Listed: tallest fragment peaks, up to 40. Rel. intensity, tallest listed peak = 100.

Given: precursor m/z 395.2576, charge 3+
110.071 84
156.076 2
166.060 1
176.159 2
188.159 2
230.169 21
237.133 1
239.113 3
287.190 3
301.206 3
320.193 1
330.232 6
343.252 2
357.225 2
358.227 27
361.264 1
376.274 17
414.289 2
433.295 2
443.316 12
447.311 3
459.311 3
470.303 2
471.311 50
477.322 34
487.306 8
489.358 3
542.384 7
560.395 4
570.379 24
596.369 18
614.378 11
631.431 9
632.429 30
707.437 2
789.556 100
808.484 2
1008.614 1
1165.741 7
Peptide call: (tmt)-GALVHTK(tmt), probability 99%
Molecular formula: C48[13C]8H96N12[15N]2O13
Explained intensity: 64%
Bonds covered: 6 of 6
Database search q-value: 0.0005
Neutral mass: 1182.751 Da
Marked peaks: 110.071 is Imm-H, 230.169 is tag ion, 237.133 is int. VH, 239.113 is int. HT, 287.190 is b1+, 330.232 is a2+, 357.225 is y4++, 358.227 is b2+, 376.274 is y1+, 443.316 is a3+, 459.311 is y2-H2O+, 471.311 is b3+, 477.322 is y2+, 542.384 is a4+, 570.379 is b4+, 596.369 is y3-H2O+, 614.378 is y3+, 707.437 is b5+, 808.484 is b6+

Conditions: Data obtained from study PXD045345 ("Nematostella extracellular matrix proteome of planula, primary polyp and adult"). In terms of species, the sample is from Nematostella vectensis. Recorded for this sample: material: decellularized mesoglea (extracellular matrix). Digestion: trypsin. Spectra from Q Exactive.